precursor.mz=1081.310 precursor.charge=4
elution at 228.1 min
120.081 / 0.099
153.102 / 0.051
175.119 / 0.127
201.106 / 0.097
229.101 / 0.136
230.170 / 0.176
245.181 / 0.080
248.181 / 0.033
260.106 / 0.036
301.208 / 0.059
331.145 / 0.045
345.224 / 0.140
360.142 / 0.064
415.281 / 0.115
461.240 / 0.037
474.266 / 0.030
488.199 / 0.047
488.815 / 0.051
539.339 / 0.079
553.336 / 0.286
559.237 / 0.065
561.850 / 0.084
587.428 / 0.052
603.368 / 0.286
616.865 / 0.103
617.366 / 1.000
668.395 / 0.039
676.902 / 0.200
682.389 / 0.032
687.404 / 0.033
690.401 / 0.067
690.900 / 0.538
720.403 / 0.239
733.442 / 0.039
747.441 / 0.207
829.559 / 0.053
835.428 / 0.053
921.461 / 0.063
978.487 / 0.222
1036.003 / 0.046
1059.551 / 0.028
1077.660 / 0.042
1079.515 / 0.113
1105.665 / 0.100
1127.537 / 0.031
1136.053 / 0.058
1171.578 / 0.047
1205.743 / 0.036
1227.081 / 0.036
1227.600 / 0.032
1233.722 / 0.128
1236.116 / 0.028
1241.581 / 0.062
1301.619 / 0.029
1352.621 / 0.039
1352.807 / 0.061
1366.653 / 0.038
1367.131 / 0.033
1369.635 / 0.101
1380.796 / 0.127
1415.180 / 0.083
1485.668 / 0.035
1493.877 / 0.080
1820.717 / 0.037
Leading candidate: [+229.1629]-K[+229.1629]IEFEQFLPMMQAISN[+0.9840]NK[+229.1629]DQGGYEDFVEGLR (prob. 70%); or [+229.1629]-K[+229.1629]IEFEQFLPMMQAISNN[+0.9840]K[+229.1629]DQGGYEDFVEGLR (prob. 25%)
Localization is not certain.
Protein match: Myosin light chain 1/3, skeletal muscle isoform (Myl1, P05977)
Location: 101-131
Species: Mus musculus
Observed mass: 4321.211 Da
Peaks accounted for for the leading candidate: 120.081: Imm-F, 175.119: y1, 201.106: int. PM-CO, 229.101: int. PM, 230.170: whole tag, 260.106: int. MQ, 331.145: int. MQA, 345.224: y3, 360.142: int. PMM, 415.281: b3^2, 474.266: y4, 488.199: int. PMMQ, 488.815: b4^2, 553.336: b5^2, 559.237: int. PMMQA, 587.428: b1, 617.366: b6^2, 682.389: b7-NH3^2, 690.900: b7^2, 720.403: y6, 747.441: b8^2, 829.559: b3, 835.428: y7, 921.461: y14^2, 978.487: y15^2, 1036.003: y16^2, 1077.660: a5, 1079.515: y17^2, 1105.665: b5, 1127.537: y9, 1136.053: y18^2, 1171.578: y19^2, 1205.743: a6, 1227.081: y20-NH3^2, 1227.600: y20-NH3^2 M+1, 1233.722: b6, 1241.581: y11, 1352.621: y12-NH3, 1352.807: a7, 1366.653: y22^2, 1369.635: y12, 1380.796: b7, 1415.180: y23^2, 1493.877: b8

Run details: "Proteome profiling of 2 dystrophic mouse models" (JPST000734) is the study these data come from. The sample comes from Mus musculus. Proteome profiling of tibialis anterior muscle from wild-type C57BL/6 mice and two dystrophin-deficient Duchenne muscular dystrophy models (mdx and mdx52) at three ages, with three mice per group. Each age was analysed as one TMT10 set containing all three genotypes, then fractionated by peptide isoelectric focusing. Cleaved with trypsin. Spectra from Q Exactive, fragmentation method HCD.